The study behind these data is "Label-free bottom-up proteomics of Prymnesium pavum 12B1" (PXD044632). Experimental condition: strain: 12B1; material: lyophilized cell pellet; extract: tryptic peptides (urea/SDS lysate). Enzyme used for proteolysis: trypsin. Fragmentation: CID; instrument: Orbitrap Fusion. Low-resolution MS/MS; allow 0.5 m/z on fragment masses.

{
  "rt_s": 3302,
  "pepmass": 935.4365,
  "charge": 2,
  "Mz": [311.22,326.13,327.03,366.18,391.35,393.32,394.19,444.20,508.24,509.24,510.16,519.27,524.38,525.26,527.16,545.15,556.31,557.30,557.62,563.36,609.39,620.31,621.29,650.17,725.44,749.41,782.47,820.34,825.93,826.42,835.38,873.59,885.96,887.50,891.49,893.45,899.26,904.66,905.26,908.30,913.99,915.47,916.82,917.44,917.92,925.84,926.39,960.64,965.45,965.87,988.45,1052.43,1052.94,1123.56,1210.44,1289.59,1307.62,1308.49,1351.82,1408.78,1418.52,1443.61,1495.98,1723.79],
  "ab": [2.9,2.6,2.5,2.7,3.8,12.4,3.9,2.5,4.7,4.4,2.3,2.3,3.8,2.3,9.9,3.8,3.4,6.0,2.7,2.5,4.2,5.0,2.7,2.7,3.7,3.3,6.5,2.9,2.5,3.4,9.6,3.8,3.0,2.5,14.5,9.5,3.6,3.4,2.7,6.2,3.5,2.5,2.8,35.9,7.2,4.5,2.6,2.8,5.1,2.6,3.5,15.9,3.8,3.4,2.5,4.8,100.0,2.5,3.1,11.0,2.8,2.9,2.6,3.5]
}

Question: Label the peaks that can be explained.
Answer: 391.35 is y3; 519.27 is y4; 620.31 is y5; 749.41 is y6; 965.45 is y8; 1052.43 is y9; 527.16 is y9(2+); 1123.56 is y10; 1210.44 is y11; 1307.62 is y12; 1408.78 is y13; 835.38 is y16(2+); 885.96 is y17(2+); 563.36 is b6; 905.26 is b10; 1723.79 is b17; 1289.59 is y12-H2O; 444.20 is b5-H2O; 545.15 is b6-H2O; 887.50 is b10-H2O; 621.29 is y5 iso1; 1308.49 is y12 iso1

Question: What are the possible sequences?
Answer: VTSSSTPSASSEETQMLK
Probability: 99%